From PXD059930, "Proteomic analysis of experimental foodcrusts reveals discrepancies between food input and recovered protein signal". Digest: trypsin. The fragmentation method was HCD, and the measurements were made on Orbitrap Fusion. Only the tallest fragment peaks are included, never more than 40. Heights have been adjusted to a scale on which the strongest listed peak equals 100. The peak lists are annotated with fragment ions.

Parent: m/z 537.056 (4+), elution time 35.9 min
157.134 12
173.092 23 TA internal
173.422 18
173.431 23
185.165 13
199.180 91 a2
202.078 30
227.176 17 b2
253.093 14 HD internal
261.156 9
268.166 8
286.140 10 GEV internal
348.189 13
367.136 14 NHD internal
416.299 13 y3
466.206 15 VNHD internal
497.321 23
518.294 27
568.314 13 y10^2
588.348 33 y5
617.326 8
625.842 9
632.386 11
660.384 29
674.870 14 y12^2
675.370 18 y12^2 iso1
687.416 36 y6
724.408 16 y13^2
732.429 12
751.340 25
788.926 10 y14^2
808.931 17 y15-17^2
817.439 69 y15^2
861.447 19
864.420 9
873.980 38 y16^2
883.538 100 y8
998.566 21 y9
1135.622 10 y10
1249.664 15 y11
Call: LITAIGEVVNHDPVVGDRLK
Estimated confidence: 99%
Chemical formula: C95H161N27O29
Calculated monoisotopic mass: 2144.1954 Da
Backbone bonds with an ion: 13 of 19
Protein: Alpha-1,4 glucan phosphorylase (pygma, A0A1S3L2W8)
Precursor neutral mass: 2144.195 Da
Order taken from the database: T3-A4, P13-V14, G16-D17, R18-K20